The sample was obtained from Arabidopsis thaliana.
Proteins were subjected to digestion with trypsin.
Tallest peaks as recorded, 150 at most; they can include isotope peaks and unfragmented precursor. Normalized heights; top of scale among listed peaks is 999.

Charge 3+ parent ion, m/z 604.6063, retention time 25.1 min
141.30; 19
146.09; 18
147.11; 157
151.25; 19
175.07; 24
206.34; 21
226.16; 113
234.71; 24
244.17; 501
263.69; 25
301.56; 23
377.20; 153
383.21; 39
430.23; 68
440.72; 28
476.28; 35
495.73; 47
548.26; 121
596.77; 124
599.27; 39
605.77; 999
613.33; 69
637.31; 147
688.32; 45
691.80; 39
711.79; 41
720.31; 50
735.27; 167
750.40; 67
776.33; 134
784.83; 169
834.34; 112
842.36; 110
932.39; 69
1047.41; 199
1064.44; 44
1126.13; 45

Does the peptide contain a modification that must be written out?
No, none.

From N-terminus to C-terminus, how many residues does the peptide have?
Number of residues: 15.

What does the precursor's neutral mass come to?
(m/z − 1.00728) × 3 = 1810.797 Da.

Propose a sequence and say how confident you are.
* KDQQHKDEDEEGEPK (0.99)

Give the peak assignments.
y1 (147.11); y2-H2O (226.16); y2 (244.17); b6(2+) (383.21); y4 (430.23); b7(2+) (440.72); b5 (637.31); y6 (688.32); b11(2+) (691.80); b12-NH3(2+) (711.79); b12(2+) (720.31); b13(2+) (784.83); y14(2+) (842.36); y8 (932.39); y9 (1047.41)